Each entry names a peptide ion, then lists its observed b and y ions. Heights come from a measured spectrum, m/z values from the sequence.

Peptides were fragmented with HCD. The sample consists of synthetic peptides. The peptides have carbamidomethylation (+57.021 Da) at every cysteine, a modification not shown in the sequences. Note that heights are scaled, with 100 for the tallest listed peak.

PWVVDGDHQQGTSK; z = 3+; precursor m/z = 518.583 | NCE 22
147.1128 <2> y1
284.1393 <26> b2
383.2078 <6> b3
392.2140 <1> y4
393.1987 <10> y7^2
453.7089 <4> b8^2
479.2229 <23> y9^2
517.7382 <3> b9^2
520.2725 <2> y5
536.7363 <7> y10^2
586.2706 <31> y11^2
597.3031 <8> b5
635.8047 <100> y12^2
648.3311 <5> y6
728.8444 <42> y13^2
769.3515 <2> b7
785.3900 <1> y7
1072.4653 <2> y10
1171.5338 <1> y11

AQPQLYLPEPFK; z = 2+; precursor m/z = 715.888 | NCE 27
200.1030 <13> b2
391.2340 <6> y3
538.2984 <2> b5
616.3397 <100> y10^2
617.3293 <14> y5
730.4134 <6> y6
814.4457 <1> b7
893.4767 <13> y7
1006.5608 <15> y8
1134.6194 <3> y9
1231.6721 <34> y10

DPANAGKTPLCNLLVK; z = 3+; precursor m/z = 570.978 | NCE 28
147.1128 <20> y1
213.0870 <41> b2
246.1812 <11> y2
284.1241 <44> b3
359.2653 <3> y3
373.7151 <3> y6^2
398.1670 <20> b4
426.7141 <4> b9^2
469.2041 <19> b5
478.7835 <27> y8^2
483.2562 <1> b10^2
529.3074 <9> y9^2
586.3923 <9> y5
593.3549 <6> y10^2
620.2930 <4> b12^2
621.8655 <54> y11^2
654.3206 <4> b7
657.3841 <56> y12^2
676.8350 <6> b13^2
714.4056 <100> y13^2
733.3770 <1> b14^2
746.4229 <26> y6
749.9241 <70> y14^2
798.4505 <1> y15^2
859.5070 <6> y7
956.5598 <36> y8
1057.6074 <16> y9

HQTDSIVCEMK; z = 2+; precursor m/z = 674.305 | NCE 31
147.1128 <35> y1
266.1248 <89> b2
278.1533 <46> y2
341.6614 <2> b6^2
367.1725 <6> b3
391.1956 <8> b7^2
407.1959 <10> y3
482.1994 <13> b4
567.2265 <59> y4
569.2314 <12> b5
666.2949 <40> y5
682.3155 <27> b6
779.3790 <8> y6
781.3839 <37> b7
866.4110 <26> y7
941.4146 <11> b8
981.4380 <25> y8
1070.4572 <28> b9
1082.4857 <100> y9
1201.4977 <10> b10
1210.5442 <37> y10

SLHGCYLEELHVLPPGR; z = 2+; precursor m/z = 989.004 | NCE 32
175.1190 <6> y1
329.1932 <7> y3
338.1823 <15> b3
395.2037 <8> b4
426.2459 <100> y4
539.3300 <31> y5
555.2344 <9> b5
638.3984 <9> y6
718.2977 <8> b6
775.4573 <23> y7
820.4167 <5> y14^2
831.3818 <6> b7
888.5414 <7> y8
888.9462 <18> y15^2
960.4244 <6> b8
1017.5840 <7> y9
1146.6266 <19> y10
1202.5510 <12> b10
1259.7107 <9> y11
1339.6100 <11> b11
1422.7739 <7> y12
1438.6783 <17> b12
1551.7625 <12> b13
1582.8046 <6> y13
1639.8260 <18> y14

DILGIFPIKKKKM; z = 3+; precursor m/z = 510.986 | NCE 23
150.0583 <1> y1
229.1183 <58> b2
278.1533 <1> y2
342.2024 <11> b3
399.2238 <2> b4
436.7911 <2> y7^2
510.3253 <8> y8^2
566.8674 <5> y9^2
595.3781 <57> y10^2
651.9202 <100> y11^2

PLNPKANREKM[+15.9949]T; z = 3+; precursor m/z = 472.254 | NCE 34
120.0655 <11> y1
211.1441 <75> b2
267.1009 <14> y2
325.1870 <45> b3
395.1959 <4> y3
422.2398 <3> b4
433.2134 <4> y7^2
497.2609 <27> y8^2
510.7829 <2> b9^2
545.7873 <100> y9^2
574.8304 <19> b10^2
602.8088 <44> y10^2
659.3508 <23> y11^2
680.3396 <3> y5
794.3825 <10> y6
865.4196 <35> y7
993.5146 <8> y8
1090.5674 <8> y9

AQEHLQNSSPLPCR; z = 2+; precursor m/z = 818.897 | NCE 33
175.1190 <18> y1
200.1030 <22> b2
329.1456 <8> b3
335.1496 <6> y2
432.2024 <93> y3
466.2045 <64> b4
545.2864 <5> y4
579.2885 <47> b5
642.3392 <52> y5
654.8275 <56> y11^2
707.3471 <23> b6
719.3488 <15> y12^2
729.3712 <28> y6
783.3781 <4> y13^2
816.4033 <35> y7
821.3900 <12> b7
908.4221 <7> b8
930.4462 <60> y8
995.4541 <9> b9
1058.5048 <100> y9
1171.5889 <72> y10
1205.5909 <16> b11
1308.6477 <17> y11
1437.6903 <15> y12